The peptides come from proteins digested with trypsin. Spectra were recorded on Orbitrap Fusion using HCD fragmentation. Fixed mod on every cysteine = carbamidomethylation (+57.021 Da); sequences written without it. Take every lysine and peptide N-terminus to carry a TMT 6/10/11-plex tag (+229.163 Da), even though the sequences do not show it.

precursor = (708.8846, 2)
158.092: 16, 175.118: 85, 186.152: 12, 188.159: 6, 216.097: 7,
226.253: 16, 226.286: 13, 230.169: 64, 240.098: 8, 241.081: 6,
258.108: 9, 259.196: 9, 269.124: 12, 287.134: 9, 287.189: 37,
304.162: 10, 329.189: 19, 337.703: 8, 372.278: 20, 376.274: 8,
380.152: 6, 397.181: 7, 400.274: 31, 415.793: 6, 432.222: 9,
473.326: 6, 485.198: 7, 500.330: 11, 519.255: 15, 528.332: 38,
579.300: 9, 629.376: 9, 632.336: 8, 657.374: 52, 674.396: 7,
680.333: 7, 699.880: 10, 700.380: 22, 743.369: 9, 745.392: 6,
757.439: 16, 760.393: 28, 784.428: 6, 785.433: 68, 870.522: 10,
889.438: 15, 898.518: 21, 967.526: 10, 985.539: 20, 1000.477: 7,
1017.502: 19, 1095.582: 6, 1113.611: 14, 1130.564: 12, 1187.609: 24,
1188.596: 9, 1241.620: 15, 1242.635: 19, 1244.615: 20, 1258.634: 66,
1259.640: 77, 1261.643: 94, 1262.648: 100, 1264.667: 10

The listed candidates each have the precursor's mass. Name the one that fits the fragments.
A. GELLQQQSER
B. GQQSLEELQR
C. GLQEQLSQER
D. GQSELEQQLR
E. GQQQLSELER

Option C. b and y ions with a match: 8 for A, 4 for B, 18 for C, 4 for D and 6 for E.

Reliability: almost certain
Interpreted peaks: y1-NH3 158.092, y1 175.118, internal-SQ 216.097, whole tag 230.169, internal-QE-H2O 240.098, internal-QE 258.108, a1 259.196, y2-NH3 287.134, b1 287.189, y2 304.162, a2 372.278, b2 400.274, y3 432.222, a3 500.330, y4 519.255, b3 528.332, a4 629.376, y5 632.336, b4 657.374, precursor-H2O^2 699.880, precursor-NH3^2 700.380, y6-NH3 743.369, a5 757.439, y6 760.393, b5 785.433, a6 870.522, y7 889.438, b6 898.518, b7-H2O 967.526, b7 985.539, y8-NH3 1000.477, y8 1017.502, b8-H2O 1095.582, b8 1113.611, y9 1130.564, b9 1242.635